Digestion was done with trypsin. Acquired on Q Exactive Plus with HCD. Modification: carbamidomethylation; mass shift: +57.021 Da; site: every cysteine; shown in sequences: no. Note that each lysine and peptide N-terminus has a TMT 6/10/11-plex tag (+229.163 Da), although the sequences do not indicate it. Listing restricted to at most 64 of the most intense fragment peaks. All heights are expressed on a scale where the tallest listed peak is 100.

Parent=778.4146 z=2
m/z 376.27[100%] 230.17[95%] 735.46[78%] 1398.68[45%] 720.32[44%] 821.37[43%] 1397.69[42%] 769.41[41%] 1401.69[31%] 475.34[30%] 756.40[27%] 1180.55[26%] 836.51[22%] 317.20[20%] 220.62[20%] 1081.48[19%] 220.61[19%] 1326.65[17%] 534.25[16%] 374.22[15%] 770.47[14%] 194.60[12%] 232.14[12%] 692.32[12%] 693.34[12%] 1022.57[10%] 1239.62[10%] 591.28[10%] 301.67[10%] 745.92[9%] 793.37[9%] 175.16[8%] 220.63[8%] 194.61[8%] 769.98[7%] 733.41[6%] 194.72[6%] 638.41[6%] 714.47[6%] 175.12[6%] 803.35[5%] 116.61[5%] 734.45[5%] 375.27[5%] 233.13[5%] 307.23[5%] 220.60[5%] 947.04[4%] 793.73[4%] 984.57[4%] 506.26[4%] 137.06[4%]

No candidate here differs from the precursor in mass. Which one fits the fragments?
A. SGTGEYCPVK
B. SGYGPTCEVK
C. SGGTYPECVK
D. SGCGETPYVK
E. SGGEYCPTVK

Best fit: D

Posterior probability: 0.99
Peak labels: 376.27 (y1) | 230.17 (tag ion) | 735.46 (y4) | 720.32 (b5) | 821.37 (b6) | 769.41 (p-H2O++) | 475.34 (y2) | 1180.55 (b9) | 836.51 (y5) | 317.20 (b1) | 1081.48 (b8) | 534.25 (b3) | 374.22 (b2) | 692.32 (a5) | 1022.57 (y7) | 1239.62 (y9) | 591.28 (b4) | 793.37 (a6) | 638.41 (y3) | 803.35 (b6-H2O) | 506.26 (a3)